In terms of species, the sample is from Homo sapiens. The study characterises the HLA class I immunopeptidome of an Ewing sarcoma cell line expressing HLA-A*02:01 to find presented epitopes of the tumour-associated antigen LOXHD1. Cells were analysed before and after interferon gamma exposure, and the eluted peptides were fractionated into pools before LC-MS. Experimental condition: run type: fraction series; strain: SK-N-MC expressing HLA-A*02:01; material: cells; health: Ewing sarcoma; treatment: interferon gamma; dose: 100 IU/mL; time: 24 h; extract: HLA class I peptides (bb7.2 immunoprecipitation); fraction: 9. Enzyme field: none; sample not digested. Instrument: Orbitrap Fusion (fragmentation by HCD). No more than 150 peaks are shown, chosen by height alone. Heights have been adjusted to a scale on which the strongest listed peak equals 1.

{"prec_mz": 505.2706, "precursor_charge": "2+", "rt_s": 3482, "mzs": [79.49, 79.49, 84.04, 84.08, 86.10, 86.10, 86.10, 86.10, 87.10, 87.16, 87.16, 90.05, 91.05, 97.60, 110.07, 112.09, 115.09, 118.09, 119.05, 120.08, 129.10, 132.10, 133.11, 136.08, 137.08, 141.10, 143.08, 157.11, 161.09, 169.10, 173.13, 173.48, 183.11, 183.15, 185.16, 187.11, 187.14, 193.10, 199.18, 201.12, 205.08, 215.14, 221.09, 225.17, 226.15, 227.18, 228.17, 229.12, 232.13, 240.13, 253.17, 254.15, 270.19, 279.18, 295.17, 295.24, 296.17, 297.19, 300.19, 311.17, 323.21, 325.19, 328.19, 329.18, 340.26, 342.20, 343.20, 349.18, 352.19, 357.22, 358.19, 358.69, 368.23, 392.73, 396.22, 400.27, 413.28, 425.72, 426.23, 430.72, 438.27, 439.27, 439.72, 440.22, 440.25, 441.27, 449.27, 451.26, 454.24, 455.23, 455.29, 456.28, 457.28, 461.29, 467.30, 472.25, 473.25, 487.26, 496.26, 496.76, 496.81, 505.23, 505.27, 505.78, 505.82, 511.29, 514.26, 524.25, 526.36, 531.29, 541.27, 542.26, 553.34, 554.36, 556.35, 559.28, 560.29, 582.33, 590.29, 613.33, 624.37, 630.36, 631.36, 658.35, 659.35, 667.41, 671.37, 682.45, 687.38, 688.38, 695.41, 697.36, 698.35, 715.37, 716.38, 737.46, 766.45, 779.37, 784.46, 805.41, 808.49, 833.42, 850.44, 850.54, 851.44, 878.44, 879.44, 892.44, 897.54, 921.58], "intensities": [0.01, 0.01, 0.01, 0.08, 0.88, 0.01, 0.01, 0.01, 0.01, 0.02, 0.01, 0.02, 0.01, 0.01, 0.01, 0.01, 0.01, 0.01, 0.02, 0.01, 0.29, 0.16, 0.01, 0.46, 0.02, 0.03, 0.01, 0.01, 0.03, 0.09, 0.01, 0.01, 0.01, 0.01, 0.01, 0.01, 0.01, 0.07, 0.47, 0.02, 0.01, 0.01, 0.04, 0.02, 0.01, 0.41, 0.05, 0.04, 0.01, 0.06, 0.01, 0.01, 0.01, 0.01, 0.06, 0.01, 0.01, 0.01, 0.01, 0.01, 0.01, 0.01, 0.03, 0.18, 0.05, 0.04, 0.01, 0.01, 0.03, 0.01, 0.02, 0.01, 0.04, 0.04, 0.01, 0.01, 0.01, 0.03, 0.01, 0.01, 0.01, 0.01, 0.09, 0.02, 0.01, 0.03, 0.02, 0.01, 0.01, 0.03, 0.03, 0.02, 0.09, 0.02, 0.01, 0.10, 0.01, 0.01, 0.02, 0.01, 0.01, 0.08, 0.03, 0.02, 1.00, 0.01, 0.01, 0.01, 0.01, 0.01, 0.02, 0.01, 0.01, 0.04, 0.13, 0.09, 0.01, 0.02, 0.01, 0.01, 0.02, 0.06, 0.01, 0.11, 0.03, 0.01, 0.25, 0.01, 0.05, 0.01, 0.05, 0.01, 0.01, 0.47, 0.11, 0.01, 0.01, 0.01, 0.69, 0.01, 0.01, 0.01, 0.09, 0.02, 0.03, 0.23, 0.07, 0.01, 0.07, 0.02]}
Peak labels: y1 +L 132.10 | y2 +Y 295.17 | y3 +G 352.19 | y4 +V 451.26 | b2 +RL 270.19 | b3 +S 357.22 | b4 +D 472.25 | b5 +S 559.28 | b6 +V 658.35 | b7 +G 715.37 | b7 2+ 358.19 | b8 +Y 878.44 | b8 2+ 439.72 | b2-NH3 253.17 | b4-H2O 454.24 | b4-NH3 455.23 | b5-H2O 541.27 | b5-NH3 542.26 | b7-H2O 697.36 | b7-NH3 698.35 | b7-H2O 2+ 349.18 | b8-H2O 2+ 430.72 | a5 531.29 | a6 630.36 | a7 687.38 | a8 850.44 | precursor-H2O 2+ 496.26 | precursor 2+ 505.27 | internal SV-H2O 169.10 | internal LS-CO 173.13 | internal LS-H2O 183.11 | internal SV 187.11 | internal GY-CO 193.10 | internal LS 201.12 | internal GY 221.09 | immonium L/I 86.10 | immonium R-NH3 112.09 | immonium Y 136.08 | y1 M+1 133.11 | immonium Y M+1 137.08 | y2 M+1 296.17 | b7 2+ M+1 358.69 | b8 2+ M+1 440.22 | b4 M+1 473.25 | precursor-H2O 2+ M+1 496.76 | b5 M+1 560.29 | a6 M+1 631.36 | b6 M+1 659.35 | a7 M+1 688.38 | b7 M+1 716.38 | a8 M+1 851.44 | b8 M+1 879.44
First choice: RLSDSVGYL
Certainty: high
Competing matches: n/a
Chemical formula: C44H72N12O15 | Theoretical neutral mass: 1008.5240 Da | Mass error: +2.6 ppm | Cleavages seen: 7 of 8 | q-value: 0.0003 | From protein: Serine protease FAM111A (FAM111A, Q96PZ2) | Protein's organism: Homo sapiens | Measured neutral mass: 1008.527 Da